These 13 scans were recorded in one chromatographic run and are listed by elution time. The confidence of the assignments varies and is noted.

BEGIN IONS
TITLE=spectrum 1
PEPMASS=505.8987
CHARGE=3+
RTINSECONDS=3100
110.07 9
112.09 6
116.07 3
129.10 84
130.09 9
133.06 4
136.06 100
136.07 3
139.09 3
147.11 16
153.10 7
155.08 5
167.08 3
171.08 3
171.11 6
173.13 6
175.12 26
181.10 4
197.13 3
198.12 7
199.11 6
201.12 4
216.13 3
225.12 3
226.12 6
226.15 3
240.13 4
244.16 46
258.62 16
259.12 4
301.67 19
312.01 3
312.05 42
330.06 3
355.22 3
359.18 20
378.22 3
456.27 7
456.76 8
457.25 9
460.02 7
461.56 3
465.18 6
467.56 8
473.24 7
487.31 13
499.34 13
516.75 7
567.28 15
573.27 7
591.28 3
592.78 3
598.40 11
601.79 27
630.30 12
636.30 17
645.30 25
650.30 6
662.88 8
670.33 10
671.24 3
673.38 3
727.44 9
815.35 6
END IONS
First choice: KSS(ph)TSIDDDVGRR 98%
Calculated mass: 1514.6726 Da; Order taken from the database: K1-S2, I6-D7, V10-R12
Fragment assignments:
ion	m/z
y4++	244.16
y11-H3PO4++	601.79
y1+	175.12
y12-H3PO4++	645.30
y6++	359.18
y5++	301.67
y10++	567.28
y4+	487.31
y8++	473.24
b2-H2O+	198.12
y9++	516.75
y7-NH3+	815.35
imm. R-NH3	112.09
b2-NH3+	199.11
b2+	216.13

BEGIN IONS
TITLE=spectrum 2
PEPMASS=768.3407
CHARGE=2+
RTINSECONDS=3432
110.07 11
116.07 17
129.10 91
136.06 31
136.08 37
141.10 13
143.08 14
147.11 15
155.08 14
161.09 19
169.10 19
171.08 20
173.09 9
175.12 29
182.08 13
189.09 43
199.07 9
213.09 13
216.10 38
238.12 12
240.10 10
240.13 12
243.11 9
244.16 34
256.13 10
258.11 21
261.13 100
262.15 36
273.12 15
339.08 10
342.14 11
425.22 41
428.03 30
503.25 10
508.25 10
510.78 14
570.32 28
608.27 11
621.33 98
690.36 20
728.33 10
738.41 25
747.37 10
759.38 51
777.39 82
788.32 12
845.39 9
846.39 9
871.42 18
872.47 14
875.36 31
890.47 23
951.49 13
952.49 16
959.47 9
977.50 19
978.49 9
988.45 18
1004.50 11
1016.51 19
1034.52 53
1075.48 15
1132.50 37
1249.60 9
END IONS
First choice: STSQGSISS(ph)PVYSR 99%
Calculated mass: 1534.6665 Da; Order taken from the database: S1-T2, S3-Q4, P10-V11
Fragment assignments:
ion	m/z
y5+	621.33
y7-H3PO4+	777.39
y10-H3PO4+	1034.52
b2+	189.09
y3+	425.22
int(SQ)	216.10
imm. Y	136.08
y10+	1132.50
y2+	262.15
y7+	875.36
y1+	175.12
y8-H3PO4+	890.47
b3-H2O+	258.11
y6-H3PO4+	690.36
b2-H2O+	171.08
y9-H3PO4+	977.50
a2+	161.09
y8+	988.45
int(SQG)	273.12
y9+	1075.48
y6+	788.32
y12-H3PO4+	1249.60

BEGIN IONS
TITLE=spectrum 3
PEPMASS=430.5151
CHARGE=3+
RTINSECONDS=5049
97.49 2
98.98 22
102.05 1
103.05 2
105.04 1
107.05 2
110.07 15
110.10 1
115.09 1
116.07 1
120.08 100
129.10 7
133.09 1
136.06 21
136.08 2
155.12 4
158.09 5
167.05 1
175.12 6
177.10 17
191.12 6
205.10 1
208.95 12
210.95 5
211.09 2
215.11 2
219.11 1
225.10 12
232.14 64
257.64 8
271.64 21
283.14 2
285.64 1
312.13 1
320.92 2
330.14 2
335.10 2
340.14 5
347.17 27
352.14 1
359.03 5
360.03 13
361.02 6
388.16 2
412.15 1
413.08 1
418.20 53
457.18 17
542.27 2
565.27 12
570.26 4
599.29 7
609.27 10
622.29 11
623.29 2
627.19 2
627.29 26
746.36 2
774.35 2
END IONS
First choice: HSYS(ph)LGFADGR 99%
Calculated mass: 1288.5238 Da; Order taken from the database: H1-S2, S4-L5
Fragment assignments:
ion	m/z
imm. F	120.08
y2+	232.14
y4+	418.20
y3+	347.17
b6-H3PO4+	627.29
b4-H3PO4+	457.18
int(GF-CO)	177.10
imm. H	110.07
y5+	565.27
b2+	225.10
y6+	622.29
y1+	175.12
int(FA-CO)	191.12
y1-NH3+	158.09
b5-H3PO4+	570.26
b7-H3PO4+	774.35
b3+	388.16
imm. Y	136.08
y2-NH3+	215.11
y3-NH3+	330.14
y5++	283.14
b5-H3PO4++	285.64
int(GF)	205.10
int(FA)	219.11

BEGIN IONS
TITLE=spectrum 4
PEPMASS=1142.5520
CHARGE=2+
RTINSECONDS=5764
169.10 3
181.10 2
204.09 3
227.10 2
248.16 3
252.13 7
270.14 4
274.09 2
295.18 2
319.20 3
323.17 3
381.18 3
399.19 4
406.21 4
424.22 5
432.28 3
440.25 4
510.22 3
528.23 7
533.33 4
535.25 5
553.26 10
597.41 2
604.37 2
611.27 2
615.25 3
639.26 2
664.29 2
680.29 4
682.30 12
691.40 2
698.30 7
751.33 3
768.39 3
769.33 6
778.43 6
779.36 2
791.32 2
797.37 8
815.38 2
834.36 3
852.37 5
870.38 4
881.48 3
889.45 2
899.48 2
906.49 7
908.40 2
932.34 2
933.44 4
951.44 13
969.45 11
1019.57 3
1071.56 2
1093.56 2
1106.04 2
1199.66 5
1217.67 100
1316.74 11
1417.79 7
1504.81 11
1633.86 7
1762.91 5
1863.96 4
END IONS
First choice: AT(ph)PATEESTVPTIQSSATLATK 90% or ATPAT(ph)EESTVPTIQSSATLATK 5%
Calculated mass: 2283.0883 Da; Order taken from the database: A1-A4, P11-T12, T21-K22
Fragment assignments (first sequence):
ion	m/z
y12+	1217.67
b7-H3PO4+	682.30
b10-H3PO4+	969.45
y13+	1316.74
y15+	1504.81
b6-H3PO4+	553.26
y16+	1633.86
y9+	906.49
b3-H3PO4+	252.13
int(PATEE)	528.23
y14+	1417.79
y8+	778.43
b8-H3PO4+	769.33
y17+	1762.91
y12-H2O+	1199.66
b5-H3PO4+	424.22
y18+	1863.96
b9-H3PO4+	870.38
y5+	533.33
int(PATE)	399.19
int(PAT)	270.14
int(PTIQ)	440.25
y3+	319.20
b4-H3PO4+	323.17
y10+	1019.57
y2+	248.16
int(PA)	169.10
y4+	432.28
y6+	604.37
y7+	691.40
precursor-H3PO4++	1093.56

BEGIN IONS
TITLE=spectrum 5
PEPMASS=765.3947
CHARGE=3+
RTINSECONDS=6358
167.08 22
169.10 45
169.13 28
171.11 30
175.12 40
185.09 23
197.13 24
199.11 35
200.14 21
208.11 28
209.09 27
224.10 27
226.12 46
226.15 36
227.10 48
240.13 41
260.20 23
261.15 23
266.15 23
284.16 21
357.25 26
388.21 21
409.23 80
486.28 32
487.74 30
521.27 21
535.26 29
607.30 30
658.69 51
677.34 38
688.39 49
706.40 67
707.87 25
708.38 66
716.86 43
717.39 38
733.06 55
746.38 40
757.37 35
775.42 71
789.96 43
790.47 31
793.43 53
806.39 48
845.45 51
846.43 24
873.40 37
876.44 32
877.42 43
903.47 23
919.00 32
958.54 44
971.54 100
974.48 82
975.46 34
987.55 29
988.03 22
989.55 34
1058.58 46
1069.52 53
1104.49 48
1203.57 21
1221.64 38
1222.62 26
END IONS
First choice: QPPKSPQVLYSPVSPLS(ph)PHR 70% or QPPKSPQVLYSPVS(ph)PLSPHR 30%
Fragment assignments (first sequence):
ion	m/z
y9-H3PO4+	971.54
y3+	409.23
y7-H3PO4+	775.42
y9+	1069.52
b8-NH3+	845.45
y6-H3PO4+	688.39
b2+	226.12
y10-H3PO4+	1058.58
b9-NH3+	958.54
y12++	716.86
b7-NH3+	746.38
y1+	175.12
y11-H3PO4+	1221.64
y13-H3PO4++	717.39
y7+	873.40
y13-H2O++	757.37
y9-H3PO4++	486.28
y9++	535.26
b2-H2O+	208.11
b2-NH3+	209.09
int(SPV-H2O)	266.15
b5-NH3+	521.27
int(SPV)	284.16
y7-H3PO4++	388.21

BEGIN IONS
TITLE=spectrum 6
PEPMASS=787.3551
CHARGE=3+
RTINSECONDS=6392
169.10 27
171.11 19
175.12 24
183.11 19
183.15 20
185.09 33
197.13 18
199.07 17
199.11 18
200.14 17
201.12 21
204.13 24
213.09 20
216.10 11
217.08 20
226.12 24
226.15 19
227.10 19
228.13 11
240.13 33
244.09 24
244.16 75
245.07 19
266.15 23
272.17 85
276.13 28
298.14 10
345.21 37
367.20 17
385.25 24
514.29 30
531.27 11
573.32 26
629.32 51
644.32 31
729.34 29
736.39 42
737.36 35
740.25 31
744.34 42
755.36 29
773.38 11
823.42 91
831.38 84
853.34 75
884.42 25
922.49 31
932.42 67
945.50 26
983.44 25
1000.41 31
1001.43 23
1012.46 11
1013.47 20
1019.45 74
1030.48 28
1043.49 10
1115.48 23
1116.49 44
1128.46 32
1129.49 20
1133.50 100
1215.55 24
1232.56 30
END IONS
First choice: KQSS(ph)NDLFQVNSTSDDEIPR 55% or KQS(ph)SNDLFQVNSTSDDEIPR 45%
Fragment assignments (first sequence):
ion	m/z
y10+	1133.50
y2+	272.17
y7+	831.38
b7+	853.34
y9+	1019.45
y8+	932.42
y5+	629.32
y6+	744.34
b2-NH3+	240.13
b9+	1128.46
b6+	740.25
b8+	1000.41
y11+	1232.56
y4+	514.29
b7-H3PO4+	755.36
b9-H3PO4+	1030.48
int(FQ)	276.13
y11-NH3+	1215.55
y1+	175.12
y3+	385.25
y10-H2O+	1115.48
int(DE-CO)	217.08
int(DE)	245.07
int(QV-CO)	200.14
int(QS)	216.10
int(QV)	228.13

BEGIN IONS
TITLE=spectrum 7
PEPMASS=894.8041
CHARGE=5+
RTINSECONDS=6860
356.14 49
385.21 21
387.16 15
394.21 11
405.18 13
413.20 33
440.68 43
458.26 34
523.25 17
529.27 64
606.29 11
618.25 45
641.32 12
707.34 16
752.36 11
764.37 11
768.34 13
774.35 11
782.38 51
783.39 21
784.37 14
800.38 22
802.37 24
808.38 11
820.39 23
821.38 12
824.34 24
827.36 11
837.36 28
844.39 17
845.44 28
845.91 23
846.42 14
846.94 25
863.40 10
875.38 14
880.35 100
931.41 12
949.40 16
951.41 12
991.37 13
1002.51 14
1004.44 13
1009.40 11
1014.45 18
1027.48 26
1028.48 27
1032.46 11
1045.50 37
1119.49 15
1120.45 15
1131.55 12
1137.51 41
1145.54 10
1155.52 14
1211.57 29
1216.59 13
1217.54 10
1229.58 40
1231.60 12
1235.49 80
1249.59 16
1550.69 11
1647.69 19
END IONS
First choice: EFQTGKEPQPSPPAQETGYSTLAQSYPSDLPEEPSS(ph)PQER 70% or EFQTGKEPQPSPPAQETGYSTLAQSYPSDLPEEPS(ph)SPQER 20%
Fragment assignments (first sequence):
ion	m/z
y7+	880.35
y10+	1235.49
y4+	529.27
y7-H3PO4+	782.38
int(PEE)	356.14
y10++	618.25
y7++	440.68
y10-H3PO4+	1137.51
b11+	1229.58
b9+	1045.50
int(PSDL)	413.20
b11-H2O+	1211.57
b9-NH3+	1028.48
b9-H2O+	1027.48
y14++	824.34
b7-H2O+	802.37
b7+	820.39
y14+	1647.69
b9++	523.25
y16++	949.40
b3-H2O+	387.16
y9-H2O+	1120.45
y8-H2O+	991.37
b3+	405.18
y8+	1009.40
int(PPAQ)	394.21
b11-H2O++	606.29

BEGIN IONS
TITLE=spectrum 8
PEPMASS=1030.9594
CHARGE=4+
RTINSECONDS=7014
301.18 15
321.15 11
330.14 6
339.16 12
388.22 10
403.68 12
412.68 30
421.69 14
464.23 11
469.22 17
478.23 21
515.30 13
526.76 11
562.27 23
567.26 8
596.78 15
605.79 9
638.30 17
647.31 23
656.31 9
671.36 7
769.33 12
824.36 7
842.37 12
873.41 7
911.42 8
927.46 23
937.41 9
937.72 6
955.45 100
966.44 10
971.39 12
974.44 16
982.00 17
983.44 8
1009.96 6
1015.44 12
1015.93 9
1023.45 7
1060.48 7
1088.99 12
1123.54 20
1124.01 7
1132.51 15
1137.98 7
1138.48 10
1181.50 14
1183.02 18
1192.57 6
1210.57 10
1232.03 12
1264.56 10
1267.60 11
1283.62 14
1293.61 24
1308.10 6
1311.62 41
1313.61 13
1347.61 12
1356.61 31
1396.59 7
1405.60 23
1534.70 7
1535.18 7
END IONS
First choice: SRGEHSSTLPASTPSYTSGTSPTSLSSLEEDSDSS(ph)PSRR 75% or SRGEHSSTLPASTPSYTSGTSPTSLSSLEEDSDS(ph)SPSRR 10% or something else 15%
Fragment assignments (first sequence):
ion	m/z
b9+	955.45
b13+	1311.62
y26-H3PO4++	1356.61
b8-H2O++	412.68
b13-H2O+	1293.61
a9+	927.46
b13-H2O++	647.31
b11++	562.27
y26++	1405.60
b9++	478.23
b11+	1123.54
y23-H3PO4++	1183.02
b9-H2O++	469.22
y22-H3PO4++	1132.51
b12-H2O++	596.78
b8++	421.69
a13+	1283.62
y22++	1181.50
y4+	515.30
y8+	971.39
y6+	769.33
y18++	1015.44
y21-H3PO4++	1088.99
b8+	842.37
y23++	1232.03
b10++	526.76
y21++ isotope	1138.48
y18-H3PO4++	966.44
b12+	1210.57
y24-H3PO4++	1264.56
b12++	605.79
b13++	656.31
b5+	567.26
y6-H3PO4+	671.36
y26-H2O++	1396.59
y30-H3PO4++	1534.70
b8-H2O+	824.36
y8-H3PO4+	873.41
y21++	1137.98
y20-H3PO4++	1060.48
y19-H3PO4++	1009.96
y25-H3PO4++	1308.10
b12-H2O+	1192.57

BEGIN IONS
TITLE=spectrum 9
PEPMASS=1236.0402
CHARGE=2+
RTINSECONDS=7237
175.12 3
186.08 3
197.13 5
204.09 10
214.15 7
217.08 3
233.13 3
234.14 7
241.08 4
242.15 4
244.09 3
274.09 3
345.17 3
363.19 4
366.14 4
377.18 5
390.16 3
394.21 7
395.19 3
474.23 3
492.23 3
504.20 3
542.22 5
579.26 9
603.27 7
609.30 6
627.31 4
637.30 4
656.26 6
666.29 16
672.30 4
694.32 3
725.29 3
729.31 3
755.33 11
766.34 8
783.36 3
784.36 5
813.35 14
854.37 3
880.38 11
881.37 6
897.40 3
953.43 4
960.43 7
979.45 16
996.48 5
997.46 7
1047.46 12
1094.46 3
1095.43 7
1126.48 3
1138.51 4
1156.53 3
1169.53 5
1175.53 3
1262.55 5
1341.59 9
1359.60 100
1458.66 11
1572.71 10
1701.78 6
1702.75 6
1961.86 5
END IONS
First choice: QITS(ph)PYENVPSQSFFSSEESK 80% or QIT(ph)SPYENVPSQSFFSSEESK 15%
Fragment assignments (first sequence):
ion	m/z
y12+	1359.60
y6+	666.29
y7+	813.35
y9+	1047.46
y13+	1458.66
y14+	1572.71
y5+	579.26
y12-H2O+	1341.59
y2+	234.14
y8+	960.43
b9-NH3+	1095.43
a2+	214.15
int(PYENV)	603.27
y15+	1701.78
y11+	1262.55
int(VP)	197.13
y17+	1961.86
b2+	242.15
y3+	363.19
y10+	1175.53
int(PYEN)	504.20
y3-H2O+	345.17
b9-H2O+	1094.46
y4+	492.23
int(PYE)	390.16
int(EN)	244.09
int(SE)	217.08
int(PSQSFF)	694.32

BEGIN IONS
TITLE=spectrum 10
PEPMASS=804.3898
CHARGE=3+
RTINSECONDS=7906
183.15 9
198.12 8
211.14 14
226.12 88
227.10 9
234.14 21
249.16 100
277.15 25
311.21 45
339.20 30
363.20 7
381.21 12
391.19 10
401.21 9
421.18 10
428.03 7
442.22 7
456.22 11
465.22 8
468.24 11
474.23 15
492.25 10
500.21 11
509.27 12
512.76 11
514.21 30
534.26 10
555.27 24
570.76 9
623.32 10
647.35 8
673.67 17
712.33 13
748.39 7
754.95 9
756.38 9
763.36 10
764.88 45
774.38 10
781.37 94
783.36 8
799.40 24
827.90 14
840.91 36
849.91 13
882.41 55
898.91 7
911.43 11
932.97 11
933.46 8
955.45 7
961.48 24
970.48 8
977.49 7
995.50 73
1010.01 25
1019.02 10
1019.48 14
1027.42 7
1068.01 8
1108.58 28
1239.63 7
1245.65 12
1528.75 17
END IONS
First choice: YLPGAITS(ph)PGEHILTPESSFSK 98%
Calculated mass: 2410.1458 Da; Order taken from the database: Y1-L2, P3-A5, T7-S8, P9-E11, P16-E17, S21-K22
Fragment assignments:
ion	m/z
a2+	249.16
y7+	781.37
int(PGA)	226.12
y9+	995.50
y8+	882.41
y14++	764.88
int(LPGA)	339.20
y10+	1108.58
b2+	277.15
y5+	555.27
y15-H3PO4++	799.40
y2+	234.14
y14+	1528.75
int(LP)	211.14
y20+++	712.33
y16-H3PO4++	849.91
y3+	381.21
y11+	1245.65
y4+	468.24
y7++	391.19
int(PGEHI)	534.26
y7-H2O+	763.36
y11++	623.32
int(PGEH)	421.18
y20-H3PO4++	1019.02
int(LP-CO)	183.15
int(PE)	227.10
y19-H3PO4++	970.48
y20++	1068.01
int(PGEHIL)	647.35
y17++	955.45
y9-H2O+	977.49
y3-H2O+	363.20
y16++	898.91

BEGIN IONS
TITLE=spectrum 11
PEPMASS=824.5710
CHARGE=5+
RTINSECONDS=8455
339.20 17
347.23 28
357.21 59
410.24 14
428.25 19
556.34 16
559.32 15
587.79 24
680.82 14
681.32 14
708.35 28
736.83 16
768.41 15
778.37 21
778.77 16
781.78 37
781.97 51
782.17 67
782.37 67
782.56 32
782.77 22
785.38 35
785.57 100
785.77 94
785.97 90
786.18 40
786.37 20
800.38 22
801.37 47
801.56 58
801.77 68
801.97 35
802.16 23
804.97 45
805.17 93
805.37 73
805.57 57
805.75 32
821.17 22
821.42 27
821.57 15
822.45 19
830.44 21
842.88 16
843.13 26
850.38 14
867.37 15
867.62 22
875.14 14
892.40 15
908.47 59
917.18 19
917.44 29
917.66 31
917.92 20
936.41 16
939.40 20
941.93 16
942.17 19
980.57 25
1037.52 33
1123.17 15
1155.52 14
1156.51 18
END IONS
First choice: EKVAKPDLVHQEAVDKEES(ph)YES(ph)SGEHESLTMESLK 25% or EKVAKPDLVHQEAVDKEES(ph)YESS(ph)GEHESLTMESLK 20% or EKVAKPDLVHQEAVDKEES(ph)Y(ph)ESSGEHESLTMESLK 15% or EKVAKPDLVHQEAVDKEESYES(ph)S(ph)GEHESLTMESLK 10% or something else 30%
Fragment assignments (first sequence):
ion	m/z
b3+	357.21
y8+	908.47
precursor-H3PO4^5	804.97
y9+	1037.52
y6+	708.35
y3+	347.23
b15-H2O++	821.42
b9+	980.57
y10++	587.79
precursor-NH3^5	821.17
b15++	830.44
b24+++	939.40
b4+	428.25
b3-H2O+	339.20
b5+	556.34
b10++	559.32
b7+	768.41
y12++ isotope	681.32
b4-H2O+	410.24
y12++	680.82

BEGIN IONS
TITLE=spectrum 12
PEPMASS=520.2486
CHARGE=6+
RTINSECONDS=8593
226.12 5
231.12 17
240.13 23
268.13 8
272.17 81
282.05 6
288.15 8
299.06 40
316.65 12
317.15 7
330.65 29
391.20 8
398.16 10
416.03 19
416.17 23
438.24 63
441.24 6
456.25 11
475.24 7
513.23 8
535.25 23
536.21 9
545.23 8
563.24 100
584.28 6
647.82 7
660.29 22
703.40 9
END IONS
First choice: GDKDFPPAAAQVAHQKPHASM(ox)DKHPS(ph)PR 90%
Calculated mass: 3115.4448 Da; Order taken from the database: G1-D4, P7-H24, P25-S26, P27-R28
Fragment assignments:
ion	m/z
b5+	563.24
y2+	272.17
y4-H3PO4+	438.24
b6++	330.65
a5+	535.25
b4+	416.17
int(PAA)	240.13
b6+	660.29
b4-H2O+	398.16
y4+	536.21
y6-H3PO4+	703.40
y5-H3PO4++	288.15
b5-H2O+	545.23
int(KDF)	391.20

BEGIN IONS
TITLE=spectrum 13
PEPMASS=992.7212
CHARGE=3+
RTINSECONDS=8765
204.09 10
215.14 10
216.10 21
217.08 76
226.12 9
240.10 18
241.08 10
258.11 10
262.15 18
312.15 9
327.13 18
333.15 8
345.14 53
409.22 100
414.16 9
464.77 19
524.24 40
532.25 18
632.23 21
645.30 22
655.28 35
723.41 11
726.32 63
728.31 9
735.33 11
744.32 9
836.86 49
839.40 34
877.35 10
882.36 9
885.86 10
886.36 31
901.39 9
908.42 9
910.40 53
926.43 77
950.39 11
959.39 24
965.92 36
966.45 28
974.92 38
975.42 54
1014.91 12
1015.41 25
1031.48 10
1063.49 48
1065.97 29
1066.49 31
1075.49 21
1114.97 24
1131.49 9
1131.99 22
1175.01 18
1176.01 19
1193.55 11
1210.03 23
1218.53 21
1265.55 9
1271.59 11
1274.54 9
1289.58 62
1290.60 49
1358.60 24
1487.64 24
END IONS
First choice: SEQSSMS(ph)IEFGQES(ph)PEHSLAMDFSR 75% or SEQSS(ph)MSIEFGQES(ph)PEHSLAMDFSR 15% or SEQS(ph)SMSIEFGQES(ph)PEHSLAMDFSR 5%
Fragment assignments (first sequence):
ion	m/z
y3+	409.22
y8+	926.43
b2+	217.08
y6+	726.32
y11+	1289.58
y17-H3PO4++ isotope	975.42
y16-H3PO4++	910.40
b3+	345.14
y15-H3PO4++	836.86
y9+	1063.49
y4+	524.24
y17-H3PO4++	974.92
y5+	655.28
y7+	839.40
y17-H2O++ isotope	1015.41
y16++	959.39
y13-H3PO4+	1487.64
y12-H3PO4+	1358.60
y19-H3PO4++	1114.97
y11++	645.30
int(QS)	216.10
b6-H2O+	632.23
y2+	262.15
b3-H2O+	327.13
y9++	532.25
int(EQ-H2O)	240.10
y17-H2O++	1014.91
y11-H2O+	1271.59
int(EQ)	258.11
y15++	885.86
y15-NH3++	877.35
b4-H2O+	414.16
y13-H3PO4++	744.32
y8-H2O+	908.42
int(FGQ)	333.15

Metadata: The study's record names Macaca mulatta and Rattus norvegicus. The study develops an antibody-free, single-shot LC-MS/MS method to profile phosphorylation across the whole heat-stable tau protein, first in young versus aged rat frontal cortex and then in rhesus macaque prefrontal cortex. Macaques of different ages, young (<18 years) and aged (>18 years), including an aged animal with known low tau phosphorylation, were analysed. Each sample was run as total lysate and after TiO2 phosphopeptide enrichment, using either DTT or TCEP reduction. The sample: material: dorsolateral prefrontal cortex; time: 25.3 years of age; age group: aged; extract: heat-stable fraction, TiO2 phosphopeptide enrichment. The protease here was trypsin. The instrument was Q Exactive.